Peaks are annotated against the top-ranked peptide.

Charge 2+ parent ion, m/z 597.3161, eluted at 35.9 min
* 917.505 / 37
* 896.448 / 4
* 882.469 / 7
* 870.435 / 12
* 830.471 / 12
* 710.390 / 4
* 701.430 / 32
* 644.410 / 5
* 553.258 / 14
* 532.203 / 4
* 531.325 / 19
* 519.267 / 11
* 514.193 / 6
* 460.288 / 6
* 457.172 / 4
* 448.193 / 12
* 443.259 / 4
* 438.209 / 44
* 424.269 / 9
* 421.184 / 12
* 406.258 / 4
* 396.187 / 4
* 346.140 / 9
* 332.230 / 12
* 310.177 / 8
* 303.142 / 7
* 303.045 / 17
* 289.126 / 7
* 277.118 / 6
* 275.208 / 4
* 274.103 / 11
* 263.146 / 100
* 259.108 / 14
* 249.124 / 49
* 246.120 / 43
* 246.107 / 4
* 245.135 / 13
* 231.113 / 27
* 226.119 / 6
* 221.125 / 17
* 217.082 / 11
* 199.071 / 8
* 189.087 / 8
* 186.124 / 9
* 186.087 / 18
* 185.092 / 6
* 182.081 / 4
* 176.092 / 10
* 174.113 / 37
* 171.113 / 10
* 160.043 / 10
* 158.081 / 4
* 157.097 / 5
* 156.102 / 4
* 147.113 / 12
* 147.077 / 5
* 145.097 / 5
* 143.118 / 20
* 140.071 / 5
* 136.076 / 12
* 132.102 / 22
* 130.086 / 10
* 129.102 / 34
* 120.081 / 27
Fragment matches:
  249.124 a2
  917.505 y9
  129.102 y1-H2O
  701.430 y7
  120.081 Imm-F
  531.325 y5
  259.108 b2-H2O
  830.471 y8
  332.230 y3
  147.113 y1
  274.103 internal SEG
  130.086 y1-NH3
  346.140 b3-H2O
  277.118 b2
  460.288 y4
  644.410 y6
  532.203 b5-H2O
  275.208 y2
  443.259 y4-NH3
Best hit: EFSEGLAQGKK
Confidence: very high
Molecular formula: C52H84N14O18
Precursor error: +7.4 ppm
Protein match: Noggin (NOG, Q13253)
Position in protein: 124-134
Species: Homo sapiens
Neutral mass: 1192.618 Da
Specificity: one end was not made by the enzyme
Residues the ladder does not order: E1-F2

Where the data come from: organism=Homo sapiens. Sample conditions: material: organoid conditioned medium; treatment: forskolin; dose: 10 µM; time: 24 h secretion after 5 days differentiation; extract: 10 kDa filtrate, endogenous peptides. Digestion protease: trypsin. Instrument: Q Exactive HF; fragmentation: HCD.